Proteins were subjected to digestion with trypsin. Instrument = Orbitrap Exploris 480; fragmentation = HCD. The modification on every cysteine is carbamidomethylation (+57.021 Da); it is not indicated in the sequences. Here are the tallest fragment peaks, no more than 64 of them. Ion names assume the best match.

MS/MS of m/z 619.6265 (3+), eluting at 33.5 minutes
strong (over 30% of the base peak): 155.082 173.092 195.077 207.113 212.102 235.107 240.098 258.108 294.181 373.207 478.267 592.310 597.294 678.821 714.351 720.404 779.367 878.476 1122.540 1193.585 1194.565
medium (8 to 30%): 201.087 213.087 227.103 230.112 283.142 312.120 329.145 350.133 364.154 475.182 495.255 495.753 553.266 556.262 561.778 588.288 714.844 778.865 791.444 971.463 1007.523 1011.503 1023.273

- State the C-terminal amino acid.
  That is lysine (K).

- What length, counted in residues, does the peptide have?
  It has 17 residues.

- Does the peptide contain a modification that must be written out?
  None to report.

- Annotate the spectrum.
    155.082 b2-18
  173.092 b2
  201.087 internal EA
  207.113 internal AY-28
  212.102 internal NP
  230.112 internal TQ
  235.107 internal AY
  240.098 internal QE-18
  258.108 internal QE
  283.142 b3-18
  294.181 y2
  329.145 internal QEA
  350.133 internal YAD
  478.267 y4
  495.255 y9-18^2
  495.753 y9-17^2
  553.266 y10-17^2
  561.778 y10^2
  588.288 y11-18^2
  592.310 y5
  597.294 y11^2
  678.821 y12^2
  714.351 y13^2
  720.404 y6
  778.865 y14^2
  779.367 y14^2 iso1
  791.444 y7
  878.476 y8
  1007.523 y9
  1122.540 y10
  1193.585 y11

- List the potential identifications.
  ATQEAYADESAKNPSFK
Match probability: 99%